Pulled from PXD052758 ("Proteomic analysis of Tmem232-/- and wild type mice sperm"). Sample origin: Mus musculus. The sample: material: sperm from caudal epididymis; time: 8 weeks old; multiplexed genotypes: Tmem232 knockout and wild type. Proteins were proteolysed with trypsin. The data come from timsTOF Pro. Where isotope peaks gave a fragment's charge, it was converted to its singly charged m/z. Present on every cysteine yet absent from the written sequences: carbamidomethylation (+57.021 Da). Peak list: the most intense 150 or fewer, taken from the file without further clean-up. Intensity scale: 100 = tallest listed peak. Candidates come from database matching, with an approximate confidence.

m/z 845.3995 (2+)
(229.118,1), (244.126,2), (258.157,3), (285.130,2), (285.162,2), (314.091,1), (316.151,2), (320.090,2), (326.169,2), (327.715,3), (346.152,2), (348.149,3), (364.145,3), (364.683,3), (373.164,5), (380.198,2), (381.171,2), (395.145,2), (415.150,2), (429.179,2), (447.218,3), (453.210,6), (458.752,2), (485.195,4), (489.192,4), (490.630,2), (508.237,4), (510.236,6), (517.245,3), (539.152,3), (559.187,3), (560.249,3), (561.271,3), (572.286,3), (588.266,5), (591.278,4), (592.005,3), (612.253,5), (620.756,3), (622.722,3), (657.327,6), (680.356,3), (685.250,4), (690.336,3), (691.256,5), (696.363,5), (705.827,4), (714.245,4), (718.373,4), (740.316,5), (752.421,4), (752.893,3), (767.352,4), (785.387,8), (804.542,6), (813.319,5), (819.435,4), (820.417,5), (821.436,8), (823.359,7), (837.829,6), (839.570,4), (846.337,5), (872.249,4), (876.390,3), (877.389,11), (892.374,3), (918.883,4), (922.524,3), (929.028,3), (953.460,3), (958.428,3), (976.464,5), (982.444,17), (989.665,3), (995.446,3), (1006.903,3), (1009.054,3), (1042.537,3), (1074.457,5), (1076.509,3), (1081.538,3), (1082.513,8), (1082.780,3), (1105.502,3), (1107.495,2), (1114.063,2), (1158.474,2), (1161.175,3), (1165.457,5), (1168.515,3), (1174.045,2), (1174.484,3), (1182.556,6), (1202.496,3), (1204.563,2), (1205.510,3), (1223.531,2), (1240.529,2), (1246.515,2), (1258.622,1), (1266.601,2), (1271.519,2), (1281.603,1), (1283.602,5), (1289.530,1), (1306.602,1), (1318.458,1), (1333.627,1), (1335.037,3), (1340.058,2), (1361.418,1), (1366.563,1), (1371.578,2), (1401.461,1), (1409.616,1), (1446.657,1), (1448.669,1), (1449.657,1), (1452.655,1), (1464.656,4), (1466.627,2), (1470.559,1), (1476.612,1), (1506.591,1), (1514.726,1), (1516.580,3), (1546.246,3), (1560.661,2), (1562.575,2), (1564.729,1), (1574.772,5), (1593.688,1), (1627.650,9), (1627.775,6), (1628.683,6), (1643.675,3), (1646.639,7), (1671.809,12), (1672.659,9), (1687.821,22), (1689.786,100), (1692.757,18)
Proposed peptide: DKYTTVLETADYDR
Conf.: good
Also possible: none close
PTMs: none
Molecular formula: C73H112N18O28
Mass error: -2.9 ppm
Bond coverage: 8 of 13
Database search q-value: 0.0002
Species: Mus musculus
Precursor neutral mass: 1688.784 Da
Order not fixed by the main ion series: T5-V6, T9-D11, Y12-R14
Annotation: b2 244.126; y3 453.210; b4 508.237; b5-H2O 591.278; b6-H2O 690.336; y6 740.316; b7 821.436; y8 982.444; y10 1182.556; y11 1283.602; y12 1446.657; y13 1574.772; precursor 1689.786